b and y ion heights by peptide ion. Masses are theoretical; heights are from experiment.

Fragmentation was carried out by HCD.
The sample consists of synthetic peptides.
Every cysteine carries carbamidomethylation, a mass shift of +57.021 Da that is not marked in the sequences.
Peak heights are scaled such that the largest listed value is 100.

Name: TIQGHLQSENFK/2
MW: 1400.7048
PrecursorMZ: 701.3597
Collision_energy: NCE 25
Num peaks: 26
147.113 14 y1
215.139 24 b2
294.181 11 y2
343.198 14 b3
400.219 4 b4
408.224 14 y3
501.754 12 y8(2+)
530.265 13 y9(2+)
537.267 19 y4
537.278 19 b5
554.773 5 b10(2+)
594.294 100 y10(2+)
624.299 18 y5
628.307 5 b11(2+)
650.362 18 b6
650.836 11 y11(2+)
752.357 21 y6
778.421 17 b7
865.441 32 y7
865.453 32 b8
994.495 8 b9
1002.500 15 y8
1059.522 41 y9
1108.538 13 b10
1187.580 25 y10
1255.607 9 b11

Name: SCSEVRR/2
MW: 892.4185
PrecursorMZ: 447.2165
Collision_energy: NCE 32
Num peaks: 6
175.119 100 y1
248.070 58 b2
323.685 10 y5(2+)
403.701 28 y6(2+)
646.363 40 y5
719.314 16 b6

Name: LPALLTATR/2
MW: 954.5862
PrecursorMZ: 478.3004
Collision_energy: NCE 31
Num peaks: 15
175.119 5 y1
211.144 19 b2
276.167 2 y2
281.171 1 y5(2+)
282.181 47 b3
337.713 1 y6(2+)
347.204 9 y3
395.265 13 b4
421.758 100 y8(2+)
448.251 51 y4
508.349 1 b5
561.336 67 y5
674.420 67 y6
745.457 89 y7
842.509 28 y8